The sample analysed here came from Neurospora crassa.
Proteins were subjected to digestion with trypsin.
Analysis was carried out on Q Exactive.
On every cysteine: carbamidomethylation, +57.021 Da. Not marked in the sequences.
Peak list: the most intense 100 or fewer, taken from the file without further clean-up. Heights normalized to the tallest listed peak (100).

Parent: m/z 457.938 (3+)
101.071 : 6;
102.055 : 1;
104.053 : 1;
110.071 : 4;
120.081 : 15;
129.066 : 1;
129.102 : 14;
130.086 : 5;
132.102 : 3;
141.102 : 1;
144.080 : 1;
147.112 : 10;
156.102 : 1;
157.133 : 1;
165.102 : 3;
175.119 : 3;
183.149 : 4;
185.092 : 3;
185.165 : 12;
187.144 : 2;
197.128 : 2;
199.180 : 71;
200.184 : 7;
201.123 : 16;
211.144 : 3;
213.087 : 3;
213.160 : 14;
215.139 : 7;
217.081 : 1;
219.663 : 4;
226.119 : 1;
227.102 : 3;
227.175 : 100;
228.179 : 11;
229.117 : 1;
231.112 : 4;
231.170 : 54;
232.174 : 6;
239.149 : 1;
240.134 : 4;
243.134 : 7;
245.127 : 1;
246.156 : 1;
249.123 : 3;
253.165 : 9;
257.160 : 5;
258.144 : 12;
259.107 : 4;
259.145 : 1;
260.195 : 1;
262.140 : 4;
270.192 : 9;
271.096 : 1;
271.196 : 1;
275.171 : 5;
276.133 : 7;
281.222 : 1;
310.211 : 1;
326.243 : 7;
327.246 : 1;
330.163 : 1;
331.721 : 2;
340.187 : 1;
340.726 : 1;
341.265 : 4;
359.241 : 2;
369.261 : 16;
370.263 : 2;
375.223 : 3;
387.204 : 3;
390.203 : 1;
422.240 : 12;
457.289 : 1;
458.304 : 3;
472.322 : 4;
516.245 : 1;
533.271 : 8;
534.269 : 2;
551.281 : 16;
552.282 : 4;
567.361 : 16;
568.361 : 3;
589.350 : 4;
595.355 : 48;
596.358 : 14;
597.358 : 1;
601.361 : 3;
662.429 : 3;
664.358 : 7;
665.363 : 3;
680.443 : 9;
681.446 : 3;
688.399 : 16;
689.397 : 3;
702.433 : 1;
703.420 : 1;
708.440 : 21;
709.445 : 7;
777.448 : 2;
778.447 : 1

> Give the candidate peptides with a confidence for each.
#1 LRVPELIEFQK - very strong, 99%

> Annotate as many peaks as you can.
101.071 is immonium Q; 102.055 is immonium E; 120.081 is immonium F; 129.102 is y1-H2O; 130.086 is y1-NH3; 147.112 is y1; 253.165 is b2-NH3; 257.160 is y2-H2O; 258.144 is y2-NH3; 259.145 is y2-NH3 iso1; 270.192 is b2; 271.196 is b2 iso1; 275.171 is y2; 340.187 is internal PEL; 341.265 is a3; 369.261 is b3; 370.263 is b3 iso1; 390.203 is internal IEF; 422.240 is y3; 533.271 is y4-H2O; 551.281 is y4; 552.282 is y4 iso1; 567.361 is a5; 568.361 is a5 iso1; 595.355 is b5; 596.358 is b5 iso1; 597.358 is b5 iso2; 680.443 is a6; 681.446 is a6 iso1; 708.440 is b6; 709.445 is b6 iso1; 777.448 is y6; 778.447 is y6 iso1

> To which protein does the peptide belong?
Small ribosomal subunit protein mS45 (mrps35, Q7SHB2), residues 244 to 254.

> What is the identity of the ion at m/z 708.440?
That's b6 at m/z 708.440, in other words the first 6 residues (LRVPEL), charge 1+.

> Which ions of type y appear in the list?
y1, y2, y3, y4 and y6.